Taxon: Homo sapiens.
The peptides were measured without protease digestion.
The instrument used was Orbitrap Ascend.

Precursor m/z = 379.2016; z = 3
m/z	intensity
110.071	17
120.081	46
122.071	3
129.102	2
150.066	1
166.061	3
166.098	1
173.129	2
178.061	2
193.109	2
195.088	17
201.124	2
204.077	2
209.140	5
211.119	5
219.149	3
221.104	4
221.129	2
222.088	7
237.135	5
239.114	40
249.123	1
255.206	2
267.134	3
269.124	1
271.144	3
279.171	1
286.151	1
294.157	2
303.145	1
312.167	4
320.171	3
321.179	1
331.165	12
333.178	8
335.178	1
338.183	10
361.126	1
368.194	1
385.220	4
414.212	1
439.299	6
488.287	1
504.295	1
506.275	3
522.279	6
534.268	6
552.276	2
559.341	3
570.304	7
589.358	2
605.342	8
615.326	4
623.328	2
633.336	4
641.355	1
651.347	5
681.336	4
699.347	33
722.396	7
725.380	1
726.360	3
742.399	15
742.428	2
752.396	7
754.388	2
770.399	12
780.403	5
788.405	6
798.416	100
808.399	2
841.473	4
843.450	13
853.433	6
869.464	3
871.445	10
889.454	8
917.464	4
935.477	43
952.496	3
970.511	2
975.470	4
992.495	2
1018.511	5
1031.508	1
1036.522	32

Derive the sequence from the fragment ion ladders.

For precursor m/z 379.2016 and charge 3+: neutral mass 1134.583 Da.

y ions, from the C-terminus, starting at water plus a proton (19.018):
y2 267.134: +248.116 = a gap, perhaps F + T
y4 570.304: +303.170 = a gap, perhaps F + R
y5 699.347: +129.043 = E
y6 798.416: +99.069 = V
y7 935.477: +137.061 = H
y8 1036.522: +101.045 = T
Whole peptide (MH+) minus the last y ion: 99.07 = V

The b ladder begins at 1.007 (a proton) and is read from the N-terminus:
b2 201.124: +200.117 = a gap, perhaps L/I + S, or T + V
b3 338.183: +137.059 = H
b? 722.396: +384.213 = a stretch of undetermined residues
b? 869.464: +147.068 = F
b? 970.511: +101.047 = T
Beyond the last b ion, up to the whole peptide (MH+, less water): 147.07 = F

Across the two ladders, b 722.396 to the complement of y 570.304: 156.10 = R

VTHVERFTF, calculated mass 1134.582 Da, is the peptide that was matched.

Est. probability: 99%
Fragment annotation:
imm H: 110.071
imm F: 120.081
a2: 173.129
b2: 201.124
HV-CO internal: 209.140
TH-CO internal: 211.119
TH-H2O internal: 221.104
HV internal: 237.135
TH internal: 239.114
y2-H2O: 249.123
y2: 267.134
ER internal: 286.151
b3-H2O: 320.171
b3: 338.183
VER internal: 385.220
HVER internal: 522.279
ERFT internal: 534.268
y4: 570.304
y5-H2O: 681.336
y5: 699.347
b6: 722.396
y6-H2O: 780.403
y6: 798.416
a7: 841.473
b7: 869.464
y7-H2O: 917.464
y7: 935.477
b8-H2O: 952.496
b8: 970.511
y8-H2O: 1018.511
y8: 1036.522